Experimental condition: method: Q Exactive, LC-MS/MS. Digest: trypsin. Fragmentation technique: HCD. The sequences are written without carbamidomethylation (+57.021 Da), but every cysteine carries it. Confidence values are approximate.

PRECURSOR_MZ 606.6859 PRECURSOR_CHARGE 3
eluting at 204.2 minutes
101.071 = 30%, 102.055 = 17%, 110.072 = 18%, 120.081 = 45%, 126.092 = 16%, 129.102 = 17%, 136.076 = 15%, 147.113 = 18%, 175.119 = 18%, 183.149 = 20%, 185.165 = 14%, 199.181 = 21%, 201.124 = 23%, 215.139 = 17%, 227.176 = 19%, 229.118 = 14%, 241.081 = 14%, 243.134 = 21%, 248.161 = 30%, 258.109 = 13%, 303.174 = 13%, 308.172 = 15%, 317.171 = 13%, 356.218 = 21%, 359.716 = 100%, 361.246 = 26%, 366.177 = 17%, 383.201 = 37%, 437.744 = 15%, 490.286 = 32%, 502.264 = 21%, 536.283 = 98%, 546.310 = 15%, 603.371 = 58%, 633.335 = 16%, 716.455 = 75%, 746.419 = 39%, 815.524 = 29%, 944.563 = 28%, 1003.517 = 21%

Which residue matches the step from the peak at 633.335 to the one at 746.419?
The distance between the peaks is 113.084, which fits the residue mass of leucine or isoleucine (L/I), 113.084.

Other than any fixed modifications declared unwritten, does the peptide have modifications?
Yes. To be listed: acetylation on the N-terminus.

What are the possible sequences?
(ac)-DLHKPIQEVIIELTK (confidence 90%) / DLHK(ac)PIQEVIIELTK (confidence 5%)
The peaks do not settle the modification site.

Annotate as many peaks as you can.
* 101.071 = imm(Q)
* 102.055 = imm(E)
* 110.072 = imm(H)
* 129.102 = y1-H2O
* 147.113 = y1
* 199.181 = int. II-CO
* 201.124 = int. EV-CO
* 215.139 = int. LT
* 227.176 = int. II
* 229.118 = int. EV
* 243.134 = a2
* 248.161 = y2
* 258.109 = int. QE
* 317.171 = b5²⁺
* 356.218 = int. IIE
* 361.246 = y3
* 437.744 = b7²⁺
* 490.286 = y4
* 502.264 = b8²⁺
* 536.283 = b4
* 603.371 = y5
* 633.335 = b5
* 716.455 = y6
* 746.419 = b6
* 815.524 = y7
* 944.563 = y8
* 1003.517 = b8

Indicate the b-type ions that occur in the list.
b4, b5, b6, b7 and b8.

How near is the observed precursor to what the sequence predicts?
Expected m/z 606.6839; deviation +3.3 ppm.

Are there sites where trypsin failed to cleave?
None were missed.

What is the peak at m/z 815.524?
m/z 815.524 corresponds to y7, i.e. the last 7 residues (VIIELTK), charge 1+.